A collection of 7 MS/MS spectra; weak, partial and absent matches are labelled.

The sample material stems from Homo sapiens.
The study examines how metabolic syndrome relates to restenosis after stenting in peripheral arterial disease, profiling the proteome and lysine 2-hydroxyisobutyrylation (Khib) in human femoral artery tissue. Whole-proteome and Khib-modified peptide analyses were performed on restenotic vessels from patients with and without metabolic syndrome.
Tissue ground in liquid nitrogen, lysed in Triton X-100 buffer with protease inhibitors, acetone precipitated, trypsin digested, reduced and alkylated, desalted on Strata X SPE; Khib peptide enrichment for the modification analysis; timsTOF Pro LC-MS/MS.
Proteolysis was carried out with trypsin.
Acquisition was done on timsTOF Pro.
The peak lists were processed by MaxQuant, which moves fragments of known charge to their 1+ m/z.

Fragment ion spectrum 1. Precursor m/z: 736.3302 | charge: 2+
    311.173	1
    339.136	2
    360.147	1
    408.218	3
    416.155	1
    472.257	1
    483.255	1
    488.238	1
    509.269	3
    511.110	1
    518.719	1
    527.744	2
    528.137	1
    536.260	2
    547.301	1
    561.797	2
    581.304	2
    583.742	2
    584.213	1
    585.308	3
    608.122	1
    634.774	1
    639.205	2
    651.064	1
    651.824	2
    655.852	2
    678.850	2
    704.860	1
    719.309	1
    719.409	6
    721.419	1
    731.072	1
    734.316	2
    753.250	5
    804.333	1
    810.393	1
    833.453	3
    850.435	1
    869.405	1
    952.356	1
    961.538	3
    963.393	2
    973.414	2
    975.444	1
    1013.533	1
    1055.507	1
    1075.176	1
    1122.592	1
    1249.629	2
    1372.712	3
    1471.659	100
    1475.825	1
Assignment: C(cys)AGC(cam)KNPITGFGK [good, 90%]
Error: +2.8 ppm; Matched intensity: 69%
Peak annotations: 408.218 y4, 509.269 y5, 719.409 y7, 833.453 y8, 961.538 y9, 1249.629 y12, 511.110 b4, 639.205 b5, 753.250 b6, 963.393 b8, 634.774 b11++, 1471.659 precursor

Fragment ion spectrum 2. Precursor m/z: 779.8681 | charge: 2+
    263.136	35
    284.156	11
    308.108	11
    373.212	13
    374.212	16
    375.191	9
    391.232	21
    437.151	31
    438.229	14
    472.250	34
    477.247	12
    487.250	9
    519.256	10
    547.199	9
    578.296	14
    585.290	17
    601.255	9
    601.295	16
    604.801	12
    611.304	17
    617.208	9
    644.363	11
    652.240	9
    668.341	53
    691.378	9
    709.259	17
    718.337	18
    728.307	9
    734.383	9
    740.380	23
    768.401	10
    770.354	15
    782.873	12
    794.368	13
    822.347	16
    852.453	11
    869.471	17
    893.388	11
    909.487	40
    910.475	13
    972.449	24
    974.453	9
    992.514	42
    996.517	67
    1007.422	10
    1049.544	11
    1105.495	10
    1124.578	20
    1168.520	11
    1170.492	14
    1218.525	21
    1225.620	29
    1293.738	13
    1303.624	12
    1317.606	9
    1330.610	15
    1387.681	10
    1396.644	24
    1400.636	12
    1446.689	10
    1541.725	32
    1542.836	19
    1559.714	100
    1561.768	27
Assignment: QLVN(deam)MC(cam)INPDPEK [tentative, 60%]; else another sequence or form [tentative, 40%]
Peak annotations: 373.212 y3, 585.290 y5, 972.449 y8, 1218.525 y10, 1317.606 y11, 974.453 b8, 601.255 y10-NH3++, 438.229 b4-H2O, 1168.520 b10-H2O

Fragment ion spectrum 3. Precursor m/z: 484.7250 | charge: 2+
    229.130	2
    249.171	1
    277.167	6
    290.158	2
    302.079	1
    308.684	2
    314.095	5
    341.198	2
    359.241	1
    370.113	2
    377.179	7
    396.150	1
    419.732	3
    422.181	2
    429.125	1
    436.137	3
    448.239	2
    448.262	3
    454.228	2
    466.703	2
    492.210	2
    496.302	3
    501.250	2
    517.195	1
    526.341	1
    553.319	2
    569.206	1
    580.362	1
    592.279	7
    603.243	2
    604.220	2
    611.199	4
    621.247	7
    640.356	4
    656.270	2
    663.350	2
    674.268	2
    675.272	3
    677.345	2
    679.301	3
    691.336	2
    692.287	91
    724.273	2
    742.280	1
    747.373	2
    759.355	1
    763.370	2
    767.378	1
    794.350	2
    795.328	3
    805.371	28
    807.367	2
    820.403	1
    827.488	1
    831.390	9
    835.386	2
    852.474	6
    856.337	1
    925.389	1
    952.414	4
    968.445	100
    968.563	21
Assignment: (+26)-HIAEDSDR [fair, 80%]; else another sequence or form [speculative, 20%]
Peak annotations: 377.179 y3, 492.210 y4, 621.247 y5, 692.287 y6, 805.371 y7, 277.167 b2, 592.279 b5, 679.301 b6, 603.243 y5-H2O, 604.220 y5-NH3, 674.268 y6-H2O, 249.171 a2, 968.445 precursor

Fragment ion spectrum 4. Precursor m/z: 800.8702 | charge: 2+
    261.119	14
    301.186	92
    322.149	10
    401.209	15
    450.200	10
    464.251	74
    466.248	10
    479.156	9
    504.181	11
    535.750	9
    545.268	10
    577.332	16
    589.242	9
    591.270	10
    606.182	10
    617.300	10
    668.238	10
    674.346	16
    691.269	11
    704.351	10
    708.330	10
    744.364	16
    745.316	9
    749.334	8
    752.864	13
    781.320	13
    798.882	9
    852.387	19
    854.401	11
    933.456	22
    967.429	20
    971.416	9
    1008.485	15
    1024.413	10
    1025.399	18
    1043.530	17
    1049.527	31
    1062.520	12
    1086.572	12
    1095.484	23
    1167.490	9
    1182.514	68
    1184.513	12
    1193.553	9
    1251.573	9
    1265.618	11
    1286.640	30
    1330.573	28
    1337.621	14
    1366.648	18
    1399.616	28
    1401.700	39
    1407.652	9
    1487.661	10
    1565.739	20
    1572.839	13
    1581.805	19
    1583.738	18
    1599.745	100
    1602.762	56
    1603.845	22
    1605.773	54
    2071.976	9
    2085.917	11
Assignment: IASFSQN(deam)C(cam)DIYPGK [good, 95%]
Error: +1.2 ppm; Matched intensity: 30%; Protein: Kininogen-1 (KNG1, P01042); Protein positions: 241-254
Peak annotations: 301.186 y3, 464.251 y4, 577.332 y5, 852.387 y7, 967.429 y8, 1095.484 y9, 1182.514 y10, 1487.661 y13, 749.334 b7, 1024.413 b9, 674.346 y6-H2O, 617.300 b6-NH3, 450.200 internal-SFSQ

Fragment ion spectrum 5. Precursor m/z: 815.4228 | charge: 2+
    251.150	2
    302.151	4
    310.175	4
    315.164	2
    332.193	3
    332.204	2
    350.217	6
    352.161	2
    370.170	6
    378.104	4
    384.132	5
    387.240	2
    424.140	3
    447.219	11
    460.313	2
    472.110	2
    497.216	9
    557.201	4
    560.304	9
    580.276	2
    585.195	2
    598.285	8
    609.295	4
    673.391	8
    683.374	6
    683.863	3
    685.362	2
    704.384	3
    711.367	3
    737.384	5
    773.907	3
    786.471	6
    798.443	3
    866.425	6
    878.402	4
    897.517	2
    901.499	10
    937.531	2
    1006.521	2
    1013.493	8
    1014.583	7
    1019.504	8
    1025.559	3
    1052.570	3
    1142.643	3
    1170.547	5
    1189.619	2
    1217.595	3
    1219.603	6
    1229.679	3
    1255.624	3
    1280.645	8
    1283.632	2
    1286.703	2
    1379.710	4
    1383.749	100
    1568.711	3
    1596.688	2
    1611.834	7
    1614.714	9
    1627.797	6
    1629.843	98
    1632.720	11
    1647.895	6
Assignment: HLVFENSVEDILSK [tentative, 55%]; else another sequence or form [tentative, 45%]
Peak annotations: 460.313 y4, 704.384 y6, 1280.645 y11, 1379.710 y12, 251.150 b2, 350.217 b3, 1170.547 b10, 1283.632 b11, 332.204 b3-H2O, 1629.843 precursor

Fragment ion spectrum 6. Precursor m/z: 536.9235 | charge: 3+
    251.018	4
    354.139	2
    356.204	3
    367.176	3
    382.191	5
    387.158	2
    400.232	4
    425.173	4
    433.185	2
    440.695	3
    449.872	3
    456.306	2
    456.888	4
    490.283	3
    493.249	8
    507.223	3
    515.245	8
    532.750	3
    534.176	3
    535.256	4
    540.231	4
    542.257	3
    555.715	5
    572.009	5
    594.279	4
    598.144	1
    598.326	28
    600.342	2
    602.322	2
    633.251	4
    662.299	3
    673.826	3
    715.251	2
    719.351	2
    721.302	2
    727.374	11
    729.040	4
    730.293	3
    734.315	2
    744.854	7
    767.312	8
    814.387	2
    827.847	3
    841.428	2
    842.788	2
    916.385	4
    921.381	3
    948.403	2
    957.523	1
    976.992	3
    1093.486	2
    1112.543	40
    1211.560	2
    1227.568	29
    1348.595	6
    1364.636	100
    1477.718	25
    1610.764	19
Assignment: MLHDN(deam)RNEPTQPR [fair, 70%]; else MLHDNRN(deam)EPTQPR [speculative, 25%]
The site of the modification is ambiguous.
Protein: PDZ and LIM domain protein 3 (PDLIM3, Q53GG5); Protein positions: 236-248
Peak annotations (best match): 400.232 y3, 598.326 y5, 727.374 y6, 841.428 y7, 1112.543 y9, 1227.568 y10, 1364.636 y11, 1477.718 y12, 382.191 b3, 673.826 y11-H2O++, 433.185 b7-NH3++

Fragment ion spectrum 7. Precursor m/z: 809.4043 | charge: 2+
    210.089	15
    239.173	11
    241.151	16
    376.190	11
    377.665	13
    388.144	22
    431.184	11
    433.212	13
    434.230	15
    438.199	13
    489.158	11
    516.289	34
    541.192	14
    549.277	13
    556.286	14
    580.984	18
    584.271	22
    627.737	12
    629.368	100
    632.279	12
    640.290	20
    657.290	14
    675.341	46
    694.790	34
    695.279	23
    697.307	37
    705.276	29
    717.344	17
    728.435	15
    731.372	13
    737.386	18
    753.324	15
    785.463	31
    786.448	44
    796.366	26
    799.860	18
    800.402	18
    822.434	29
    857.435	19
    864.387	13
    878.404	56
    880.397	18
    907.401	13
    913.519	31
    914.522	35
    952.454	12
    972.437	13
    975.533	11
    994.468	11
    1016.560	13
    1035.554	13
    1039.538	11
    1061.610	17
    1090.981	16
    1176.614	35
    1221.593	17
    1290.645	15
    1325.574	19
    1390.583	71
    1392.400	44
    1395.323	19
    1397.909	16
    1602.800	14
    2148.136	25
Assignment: GGVNDN(deam)FQGVLQNVR [fair, 70%]; else GGVN(deam)DNFQGVLQNVR [speculative, 5%]; else another sequence or form [speculative, 25%]
The site of the modification is ambiguous.
Peak annotations (best match): 516.289 y4, 629.368 y5, 728.435 y6, 785.463 y7, 913.519 y8, 1290.645 y11, 705.276 b7, 541.192 b6-NH3, 800.402 precursor-H2O++, 914.522 y8 M+1